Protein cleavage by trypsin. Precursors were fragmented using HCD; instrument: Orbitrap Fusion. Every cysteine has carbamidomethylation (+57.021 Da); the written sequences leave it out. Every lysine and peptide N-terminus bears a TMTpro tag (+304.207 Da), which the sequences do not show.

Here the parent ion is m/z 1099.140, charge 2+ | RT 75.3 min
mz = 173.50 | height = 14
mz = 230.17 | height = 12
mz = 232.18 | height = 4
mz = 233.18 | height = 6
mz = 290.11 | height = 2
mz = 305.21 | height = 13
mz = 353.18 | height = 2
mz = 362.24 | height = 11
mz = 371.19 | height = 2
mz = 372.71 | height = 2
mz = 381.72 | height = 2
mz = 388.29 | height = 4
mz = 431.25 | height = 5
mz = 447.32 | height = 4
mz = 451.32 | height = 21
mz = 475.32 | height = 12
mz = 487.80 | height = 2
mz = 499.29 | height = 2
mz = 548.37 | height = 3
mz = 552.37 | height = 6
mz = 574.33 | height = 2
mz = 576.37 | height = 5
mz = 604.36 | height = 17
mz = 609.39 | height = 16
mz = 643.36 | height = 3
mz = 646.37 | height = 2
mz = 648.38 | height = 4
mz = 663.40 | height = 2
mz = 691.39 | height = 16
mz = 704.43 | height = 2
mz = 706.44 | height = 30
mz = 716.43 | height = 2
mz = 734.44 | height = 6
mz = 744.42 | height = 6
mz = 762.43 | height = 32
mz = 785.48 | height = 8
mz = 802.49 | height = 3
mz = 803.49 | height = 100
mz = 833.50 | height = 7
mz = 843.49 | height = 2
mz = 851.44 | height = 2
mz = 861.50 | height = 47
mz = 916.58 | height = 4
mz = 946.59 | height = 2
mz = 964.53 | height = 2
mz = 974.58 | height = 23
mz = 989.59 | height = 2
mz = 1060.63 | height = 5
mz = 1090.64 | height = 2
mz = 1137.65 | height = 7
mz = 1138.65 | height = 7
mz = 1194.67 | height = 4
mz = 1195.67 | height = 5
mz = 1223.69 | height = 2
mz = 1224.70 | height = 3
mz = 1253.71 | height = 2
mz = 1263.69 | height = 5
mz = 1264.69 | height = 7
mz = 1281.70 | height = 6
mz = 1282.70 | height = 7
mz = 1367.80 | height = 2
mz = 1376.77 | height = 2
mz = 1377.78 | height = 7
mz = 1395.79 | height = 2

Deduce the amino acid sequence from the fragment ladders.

Precursor record: m/z 1099.140 | charge 2+ | neutral mass 2196.265 Da.

y series, read from the C-terminus, starting from water plus a proton (19.018):
y1 451.32: +432.30 = K(+304.21)
y2 552.37: +101.05 = T
y3 609.39: +57.02 = G
y4 706.44: +97.05 = P
y5 803.49: +97.05 = P
y6 916.58: +113.09 = L/I
y8 1060.63: +144.05 = a gap that fits G + S (order open)
y9 1223.69: +163.06 = Y
Subtract the last y ion from the whole peptide (MH+): 973.58 = an unresolved gap

b ladder as read from the N-terminus, with a proton (1.007) as the base:
b1 362.24: +361.23 = G with the terminal +304.21
b2 475.32: +113.08 = L/I
b3 604.36: +129.04 = E
b4 691.39: +87.03 = S
b5 762.43: +71.04 = A
b6 861.50: +99.07 = V
b7 974.58: +113.08 = L/I
b8 1137.65: +163.07 = Y
b9 1194.67: +57.02 = G
b10 1281.70: +87.03 = S

GLESAVIYGSLPPGTK matches; calculated mass 2196.265 Da. Telling L from I takes more than these masses.

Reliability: confident, 99%
Fragment ions: 305.21 is tag ion, 353.18 is PPGT internal, 362.24 is b1+, 447.32 is a2+, 451.32 is y1+, 475.32 is b2+, 552.37 is y2+, 576.37 is a3+, 604.36 is b3+, 609.39 is y3+, 663.40 is a4+, 691.39 is b4+, 706.44 is y4+, 734.44 is a5+, 744.42 is b5-H2O+, 762.43 is b5+, 785.48 is y5-H2O+, 803.49 is y5+, 833.50 is a6+, 843.49 is b6-H2O+, 861.50 is b6+, 916.58 is y6+, 946.59 is a7+, 974.58 is b7+, 1060.63 is y8+, 1090.64 is precursor-NH3++, 1137.65 is b8+, 1138.65 is b8+ iso1, 1194.67 is b9+, 1195.67 is b9+ iso1, 1223.69 is y9+, 1253.71 is a10+, 1263.69 is b10-H2O+, 1264.69 is b10-H2O+ iso1, 1281.70 is b10+, 1282.70 is b10+ iso1, 1376.77 is b11-H2O+